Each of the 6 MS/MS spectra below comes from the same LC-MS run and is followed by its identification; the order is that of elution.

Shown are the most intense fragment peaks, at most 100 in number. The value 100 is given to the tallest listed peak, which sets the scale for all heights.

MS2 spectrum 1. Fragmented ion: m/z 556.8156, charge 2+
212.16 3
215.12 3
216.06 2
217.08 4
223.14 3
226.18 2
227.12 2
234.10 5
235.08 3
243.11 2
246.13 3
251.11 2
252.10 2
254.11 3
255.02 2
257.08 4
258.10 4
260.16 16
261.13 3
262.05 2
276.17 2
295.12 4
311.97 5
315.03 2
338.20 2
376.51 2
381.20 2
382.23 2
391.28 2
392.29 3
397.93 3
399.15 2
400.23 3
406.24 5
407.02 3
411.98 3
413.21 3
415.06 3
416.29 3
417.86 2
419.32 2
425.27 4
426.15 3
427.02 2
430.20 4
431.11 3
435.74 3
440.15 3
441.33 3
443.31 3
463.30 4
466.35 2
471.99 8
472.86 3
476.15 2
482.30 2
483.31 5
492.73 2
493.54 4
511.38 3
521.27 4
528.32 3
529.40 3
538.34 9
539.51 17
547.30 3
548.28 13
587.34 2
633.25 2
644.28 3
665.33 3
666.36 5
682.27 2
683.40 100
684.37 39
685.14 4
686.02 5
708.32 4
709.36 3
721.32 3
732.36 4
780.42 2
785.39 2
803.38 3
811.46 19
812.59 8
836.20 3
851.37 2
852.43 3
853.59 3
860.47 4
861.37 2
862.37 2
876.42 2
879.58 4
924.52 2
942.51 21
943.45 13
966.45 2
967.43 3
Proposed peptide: GIMKPRPVSQ
Certainty: very high, 99%
Other candidates: n/a
Mass error: -0.5 ppm | Matched intensity: 43%
Assignments:
y_6: 683.40
y_6 13C: 684.37
y_8: 942.51
y_7: 811.46
y_8 13C: 943.45
y_7 13C: 812.59
y_8^2+: 471.99
y_2: 234.10
y_2-17: 217.08
b_8: 879.58
b_9: 966.45
b_7: 780.42
y_8-18: 924.52

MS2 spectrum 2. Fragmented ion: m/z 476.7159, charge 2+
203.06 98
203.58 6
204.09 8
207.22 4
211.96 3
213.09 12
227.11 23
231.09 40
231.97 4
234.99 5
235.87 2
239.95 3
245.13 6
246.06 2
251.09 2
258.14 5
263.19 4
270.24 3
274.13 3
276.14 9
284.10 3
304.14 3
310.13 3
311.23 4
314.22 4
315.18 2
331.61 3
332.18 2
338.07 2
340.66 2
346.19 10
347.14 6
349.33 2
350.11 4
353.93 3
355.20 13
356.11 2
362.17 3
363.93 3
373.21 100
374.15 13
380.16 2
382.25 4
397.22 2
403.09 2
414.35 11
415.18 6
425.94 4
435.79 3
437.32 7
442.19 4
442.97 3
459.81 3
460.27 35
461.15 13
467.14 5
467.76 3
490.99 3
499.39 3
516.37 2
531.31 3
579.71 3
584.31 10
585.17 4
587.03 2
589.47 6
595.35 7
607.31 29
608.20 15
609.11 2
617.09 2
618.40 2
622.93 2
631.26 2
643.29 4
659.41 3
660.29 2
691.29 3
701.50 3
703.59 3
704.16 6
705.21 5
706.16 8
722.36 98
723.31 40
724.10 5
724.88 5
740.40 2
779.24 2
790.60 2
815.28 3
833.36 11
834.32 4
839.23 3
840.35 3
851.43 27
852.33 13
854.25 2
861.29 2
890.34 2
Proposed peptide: TEDFSPEK
Certainty: very high, 99%
Other candidates: n/a
Mass error: -1.4 ppm | Matched intensity: 65%
Assignments:
y_3: 373.21
y_6: 722.36
a_2: 203.06
b_2: 231.09
y_6 13C: 723.31
y_4: 460.27
y_5: 607.31
y_7: 851.43
y_5 13C: 608.20
y_3-18: 355.20
y_7 13C: 852.33
y_3 13C: 374.15
y_4 13C: 461.15
b_2-18: 213.09
y_7-18: 833.36
b_3: 346.19
y_2: 276.14
y_2-18: 258.14

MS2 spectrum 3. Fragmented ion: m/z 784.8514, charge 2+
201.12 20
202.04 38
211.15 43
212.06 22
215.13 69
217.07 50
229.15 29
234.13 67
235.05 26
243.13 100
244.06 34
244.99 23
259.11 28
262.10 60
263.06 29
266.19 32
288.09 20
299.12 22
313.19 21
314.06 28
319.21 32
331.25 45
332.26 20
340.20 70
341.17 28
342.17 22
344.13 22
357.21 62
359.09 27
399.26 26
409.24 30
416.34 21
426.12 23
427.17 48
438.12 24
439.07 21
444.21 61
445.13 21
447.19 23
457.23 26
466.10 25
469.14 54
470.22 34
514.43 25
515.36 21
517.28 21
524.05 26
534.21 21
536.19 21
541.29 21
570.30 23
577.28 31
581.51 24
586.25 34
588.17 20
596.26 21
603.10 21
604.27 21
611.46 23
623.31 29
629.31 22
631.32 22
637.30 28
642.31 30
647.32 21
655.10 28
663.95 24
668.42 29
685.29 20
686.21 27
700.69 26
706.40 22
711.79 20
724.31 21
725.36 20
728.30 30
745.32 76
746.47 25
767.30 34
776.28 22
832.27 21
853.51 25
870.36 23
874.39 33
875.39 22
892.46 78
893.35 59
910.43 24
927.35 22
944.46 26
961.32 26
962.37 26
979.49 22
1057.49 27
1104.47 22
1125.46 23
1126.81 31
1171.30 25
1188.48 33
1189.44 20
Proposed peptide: LENSPGGSQGFNFSAG
Certainty: very high, 99%
Other candidates: n/a
Mass error: -1.3 ppm | Matched intensity: 27%
Assignments:
b_2: 243.13
b_3-17: 340.20
a_2: 215.13
y_3: 234.13
b_3: 357.21
b_4: 444.21
b_4-17: 427.17
b_12: 1188.48
y_6: 642.31
b_7-18: 637.30
b_11-17: 1057.49
b_10-17: 910.43
a_6: 570.30
b_4-18: 426.12
y_12: 1125.46
b_9: 870.36
b_10: 927.35
b_4 13C: 445.13
b_5: 541.29
b_8-18: 724.31
b_12 13C: 1189.44

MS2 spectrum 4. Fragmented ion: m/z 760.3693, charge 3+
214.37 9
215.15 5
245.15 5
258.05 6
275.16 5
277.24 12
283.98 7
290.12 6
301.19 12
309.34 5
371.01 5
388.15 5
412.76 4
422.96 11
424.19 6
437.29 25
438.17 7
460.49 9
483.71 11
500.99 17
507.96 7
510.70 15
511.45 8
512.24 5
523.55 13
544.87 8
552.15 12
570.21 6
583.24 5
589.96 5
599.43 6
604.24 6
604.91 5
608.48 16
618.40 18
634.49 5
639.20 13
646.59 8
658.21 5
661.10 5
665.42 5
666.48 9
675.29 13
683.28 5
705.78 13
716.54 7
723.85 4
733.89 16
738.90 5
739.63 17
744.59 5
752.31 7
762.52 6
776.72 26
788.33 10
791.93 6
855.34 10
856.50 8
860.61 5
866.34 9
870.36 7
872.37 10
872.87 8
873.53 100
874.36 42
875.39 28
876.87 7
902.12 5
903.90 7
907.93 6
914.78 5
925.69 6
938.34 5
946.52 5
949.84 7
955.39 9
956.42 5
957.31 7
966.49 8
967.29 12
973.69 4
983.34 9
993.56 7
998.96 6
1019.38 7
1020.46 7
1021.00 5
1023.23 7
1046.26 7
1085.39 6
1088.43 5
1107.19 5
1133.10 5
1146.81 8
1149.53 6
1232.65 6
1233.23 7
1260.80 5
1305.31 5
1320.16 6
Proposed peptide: WNSPKEQIFEM(+15.99)PTGGAAIMR
Certainty: very high, 99%
Other candidates: n/a
Mass error: -0.6 ppm | Matched intensity: 29%
Assignments:
y_9: 873.53
y_9 13C: 874.36
y_9^2+: 437.29
y_6: 618.40
y_10^2+: 510.70
y_13^2+: 705.78
y_7: 675.29
b_2: 301.19
b_8-17: 966.49
y_10: 1020.46
b_7: 870.36
y_11: 1149.53
y_17^2+: 946.52
b_3: 388.15

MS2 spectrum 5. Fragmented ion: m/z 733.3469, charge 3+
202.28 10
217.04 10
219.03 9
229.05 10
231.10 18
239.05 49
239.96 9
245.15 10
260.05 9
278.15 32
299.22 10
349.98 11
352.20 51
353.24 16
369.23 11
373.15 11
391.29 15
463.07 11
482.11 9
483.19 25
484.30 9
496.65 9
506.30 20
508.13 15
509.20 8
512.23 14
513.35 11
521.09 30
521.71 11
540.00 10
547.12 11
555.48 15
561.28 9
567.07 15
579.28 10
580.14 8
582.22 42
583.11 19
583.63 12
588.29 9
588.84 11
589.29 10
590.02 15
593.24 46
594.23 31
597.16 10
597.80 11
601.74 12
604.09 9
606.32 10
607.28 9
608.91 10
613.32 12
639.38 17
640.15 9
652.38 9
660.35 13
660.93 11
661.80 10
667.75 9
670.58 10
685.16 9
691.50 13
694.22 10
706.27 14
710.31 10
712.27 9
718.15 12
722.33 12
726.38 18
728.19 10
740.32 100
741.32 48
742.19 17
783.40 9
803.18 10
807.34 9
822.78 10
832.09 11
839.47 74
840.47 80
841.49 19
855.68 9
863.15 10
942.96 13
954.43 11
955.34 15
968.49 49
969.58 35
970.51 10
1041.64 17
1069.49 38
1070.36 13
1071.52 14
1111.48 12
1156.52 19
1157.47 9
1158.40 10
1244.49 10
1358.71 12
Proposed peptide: THLMVGSGGNSSTEVFSDIMK selected as M+1
Certainty: very high, 99%
Other candidates: n/a
Matched intensity: 53%
Assignments:
y_6: 740.32
b_9: 840.47
y_7: 839.47
b_3: 352.20
b_2: 239.05
y_8: 968.49
y_6 13C: 741.32
y_5: 593.24
b_5: 582.22
y_9: 1069.49
y_8 13C: 969.58
y_2: 278.15
b_11^2+: 521.09
b_4: 483.19
y_4: 506.30
b_9 13C: 841.49
y_10: 1156.52
b_5 13C: 583.11
b_7: 726.38
b_6: 639.38
b_3 13C: 353.24
y_3: 391.29
y_9 13C: 1070.36
y_6-18: 722.33
b_10: 954.43
y_10^2+: 579.28
b_8: 783.40
y_10 13C: 1157.47
b_4 13C: 484.30

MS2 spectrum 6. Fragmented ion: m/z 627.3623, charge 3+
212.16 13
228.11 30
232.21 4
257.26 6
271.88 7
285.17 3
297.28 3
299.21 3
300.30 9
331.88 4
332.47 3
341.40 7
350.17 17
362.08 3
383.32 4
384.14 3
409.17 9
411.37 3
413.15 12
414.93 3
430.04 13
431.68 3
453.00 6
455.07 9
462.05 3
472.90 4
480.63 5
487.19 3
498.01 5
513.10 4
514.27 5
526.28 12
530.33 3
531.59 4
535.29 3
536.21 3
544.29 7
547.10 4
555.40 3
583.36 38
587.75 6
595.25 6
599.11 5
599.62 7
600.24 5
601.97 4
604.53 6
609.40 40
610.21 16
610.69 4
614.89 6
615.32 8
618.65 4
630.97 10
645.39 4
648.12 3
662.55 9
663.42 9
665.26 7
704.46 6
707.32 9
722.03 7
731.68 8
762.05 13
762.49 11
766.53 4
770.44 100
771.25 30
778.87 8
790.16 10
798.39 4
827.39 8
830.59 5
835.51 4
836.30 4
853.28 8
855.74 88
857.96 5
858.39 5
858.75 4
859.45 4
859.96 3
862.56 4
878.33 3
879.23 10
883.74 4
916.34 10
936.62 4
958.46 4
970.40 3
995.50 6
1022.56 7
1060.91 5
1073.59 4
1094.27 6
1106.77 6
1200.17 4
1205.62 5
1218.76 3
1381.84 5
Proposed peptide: AVGLPVDRDVPVIGFIGR
Certainty: very high, 99%
Other candidates: n/a
Mass error: -1.5 ppm | Matched intensity: 37%
Assignments:
y_14^2+: 770.44
y_16^2+: 855.74
b_12^2+: 609.40
b_3: 228.11
y_8^2+: 430.04
y_12-18^2+: 663.42
y_6: 662.55
b_17^2+: 853.28
b_10: 1022.56
y_13^2+: 722.03
y_11^2+: 614.89
y_8: 858.39
y_2: 232.21
b_12: 1218.76

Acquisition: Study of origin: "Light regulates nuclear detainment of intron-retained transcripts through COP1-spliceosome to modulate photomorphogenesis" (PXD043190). The sample under study is from Arabidopsis thaliana. Recorded for this sample: genotype: DCS6 overexpression (YFP tag); treatment: immunoprecipitation bait DCS6 (YFP tag). Cleaved with trypsin. Fragmentation: HCD; instrument: Orbitrap Fusion. Expect fragment mass errors of up to 0.5 m/z.